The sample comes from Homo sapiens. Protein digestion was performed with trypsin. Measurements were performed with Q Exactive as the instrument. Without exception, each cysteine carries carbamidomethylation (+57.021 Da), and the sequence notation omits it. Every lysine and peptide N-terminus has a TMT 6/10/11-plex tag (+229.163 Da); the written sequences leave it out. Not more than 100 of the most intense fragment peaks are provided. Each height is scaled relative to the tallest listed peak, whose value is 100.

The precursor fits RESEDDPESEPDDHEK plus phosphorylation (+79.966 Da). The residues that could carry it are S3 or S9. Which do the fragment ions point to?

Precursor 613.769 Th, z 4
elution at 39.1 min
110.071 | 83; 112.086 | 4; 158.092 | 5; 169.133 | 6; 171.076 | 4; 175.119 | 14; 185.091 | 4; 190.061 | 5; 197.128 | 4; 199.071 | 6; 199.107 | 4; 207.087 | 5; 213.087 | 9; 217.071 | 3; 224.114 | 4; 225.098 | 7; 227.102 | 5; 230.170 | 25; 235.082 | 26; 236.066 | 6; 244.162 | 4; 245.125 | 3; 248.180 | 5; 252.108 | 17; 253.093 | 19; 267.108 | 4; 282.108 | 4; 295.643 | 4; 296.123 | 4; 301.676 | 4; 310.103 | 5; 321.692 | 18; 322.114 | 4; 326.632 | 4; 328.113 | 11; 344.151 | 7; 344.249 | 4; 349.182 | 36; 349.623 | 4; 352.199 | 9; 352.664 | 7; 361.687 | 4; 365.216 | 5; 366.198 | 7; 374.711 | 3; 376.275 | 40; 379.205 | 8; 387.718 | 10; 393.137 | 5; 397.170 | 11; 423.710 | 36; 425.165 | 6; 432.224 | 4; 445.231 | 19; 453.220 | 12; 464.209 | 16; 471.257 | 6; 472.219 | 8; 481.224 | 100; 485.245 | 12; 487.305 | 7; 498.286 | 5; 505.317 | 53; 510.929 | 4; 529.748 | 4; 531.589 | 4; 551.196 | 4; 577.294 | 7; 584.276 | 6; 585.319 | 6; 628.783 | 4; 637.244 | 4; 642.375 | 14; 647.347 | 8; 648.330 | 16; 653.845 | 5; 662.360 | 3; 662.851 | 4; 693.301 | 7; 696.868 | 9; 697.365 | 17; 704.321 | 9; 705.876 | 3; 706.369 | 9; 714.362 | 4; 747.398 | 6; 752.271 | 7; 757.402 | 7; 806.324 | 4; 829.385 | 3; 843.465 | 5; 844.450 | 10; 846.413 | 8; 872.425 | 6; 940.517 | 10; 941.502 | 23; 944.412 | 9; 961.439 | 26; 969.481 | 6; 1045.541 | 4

What is seen for b5 2+ at 423.710, b6 2+ at 481.224 and b6 at 961.439 fits S9 and does not fit S3. Localized to S9: RESEDDPES[Phospho]EPDDHEK.

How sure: very high
Fragment assignments:
m/z 376.275: y1
m/z 505.317: y2
m/z 642.375: y3
m/z 321.692: y3 2+
m/z 757.402: y4
m/z 379.205: y4 2+
m/z 872.425: y5
m/z 969.481: y6
m/z 485.245: y6 2+
m/z 301.676: b3 2+
m/z 366.198: b4 2+
m/z 846.413: b5
m/z 423.710: b5 2+
m/z 961.439: b6
m/z 481.224: b6 2+
m/z 529.748: b7 2+
m/z 487.305: y2-H2O
m/z 584.276: y8-H3PO4 2+
m/z 498.286: b2-NH3
m/z 585.319: b3-NH3
m/z 714.362: b4-NH3
m/z 829.385: b5-NH3
m/z 944.412: b6-NH3
m/z 472.219: b6-H2O 2+
m/z 628.783: b9-H3PO4 2+
m/z 693.301: b10-H3PO4 2+
m/z 185.091: int(DP-CO)
m/z 199.107: int(PE-CO)
m/z 213.087: int(DP)
m/z 225.098: int(DH-CO)
m/z 227.102: int(PE)
m/z 253.093: int(DH)
m/z 267.108: int(HE)
m/z 328.113: int(DDP)
m/z 110.071: imm(H)
m/z 112.086: imm(R-NH3)
m/z 230.170: tag ion